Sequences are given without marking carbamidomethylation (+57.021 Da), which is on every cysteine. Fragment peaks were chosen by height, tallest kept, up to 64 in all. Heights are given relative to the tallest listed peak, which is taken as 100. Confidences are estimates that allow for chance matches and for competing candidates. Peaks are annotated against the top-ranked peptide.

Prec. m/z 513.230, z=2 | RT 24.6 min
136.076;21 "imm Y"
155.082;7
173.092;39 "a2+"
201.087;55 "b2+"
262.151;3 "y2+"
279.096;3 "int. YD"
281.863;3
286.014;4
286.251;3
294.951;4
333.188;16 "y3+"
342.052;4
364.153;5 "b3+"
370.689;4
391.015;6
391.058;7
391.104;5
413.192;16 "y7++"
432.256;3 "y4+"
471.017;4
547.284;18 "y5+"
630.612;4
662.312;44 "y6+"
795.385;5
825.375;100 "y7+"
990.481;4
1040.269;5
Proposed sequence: AQ(+0.98)YDDVASR, confident, 99%
Molecular formula: C42H64N12O18
Calculated monoisotopic mass: 1024.4462 Da
Intensity explained: 82%
From protein: Keratin, type II cuticular Hb5 (KRT85, P78386)
Protein positions: 297-305
Organism: Homo sapiens
Observed mass: 1024.445 Da
Order not shown by the fragments: A1-Q2, S8-R9

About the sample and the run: Origin (species): Homo sapiens. The digesting enzyme was trypsin. Method used for fragmentation: HCD.